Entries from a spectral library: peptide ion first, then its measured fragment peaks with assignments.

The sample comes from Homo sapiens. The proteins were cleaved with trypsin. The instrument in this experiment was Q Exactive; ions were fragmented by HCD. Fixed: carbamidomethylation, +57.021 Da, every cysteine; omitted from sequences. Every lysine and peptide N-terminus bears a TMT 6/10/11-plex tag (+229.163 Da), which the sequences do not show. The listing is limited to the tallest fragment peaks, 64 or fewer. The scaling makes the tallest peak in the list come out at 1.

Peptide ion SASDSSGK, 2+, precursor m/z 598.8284
106.599|0.093,
149.769|0.123,
173.150|0.142,
181.141|0.075,
230.170|0.961 (cleaved tag),
287.195|0.101,
317.202|0.135 (b1),
376.276|0.113 (y1),
388.241|0.100 (b2),
433.298|0.090 (y2),
453.750|0.072,
565.829|0.645,
589.824|0.093 (p-18^2+),
590.007|0.095,
590.297|0.573 (b4),
607.362|0.506 (y4),
809.423|0.119 (y6),
880.451|0.167 (y7),
967.480|0.166,
989.967|0.084,
1022.508|0.089,
1023.496|0.104,
1037.534|0.124,
1038.520|0.473,
1039.531|1.000,
1042.523|0.421,
1049.382|0.085
Conf.: 0.99

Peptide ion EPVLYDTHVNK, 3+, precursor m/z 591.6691
109.243|0.044,
110.072|1.000 (immonium H),
112.087|0.054,
115.087|0.053,
116.071|0.057,
136.076|0.456 (immonium Y),
158.092|0.093,
167.081|0.049,
169.132|0.046,
175.119|0.381,
176.160|0.084,
195.089|0.050,
197.128|0.049,
209.140|0.066,
227.102|0.073,
230.170|0.909 (cleaved tag),
239.113|0.086,
247.413|0.048,
321.156|0.082,
329.239|0.056,
331.217|0.188 (a1),
348.182|0.051,
359.212|0.296 (b1),
361.212|0.053,
364.231|0.043,
376.275|0.459 (y1),
414.250|0.057 (y5^2+),
473.287|0.048 (y2-17),
490.320|0.608 (y2),
508.280|0.054,
555.333|0.271 (b3),
559.329|0.439,
562.339|0.419,
584.302|0.044,
585.993|0.043 (p-17^3+),
589.390|0.461 (y3),
605.304|0.049,
612.827|0.044,
622.328|0.418,
623.310|0.465,
636.433|0.064,
640.426|0.049 (a4),
642.235|0.050,
668.422|0.288 (b4),
673.370|0.291,
677.366|0.076,
737.351|0.071,
765.452|0.058,
824.427|0.079,
831.478|0.068 (b5),
843.471|0.257,
862.515|0.209,
946.498|0.330 (b6),
955.465|0.087,
1003.525|0.051,
1006.512|0.080,
1010.512|0.063,
1022.500|0.066,
1023.520|0.258,
1024.535|0.432,
1025.537|0.464,
1027.523|0.381,
1028.512|0.239,
1047.550|0.093 (b7)
Conf.: 0.99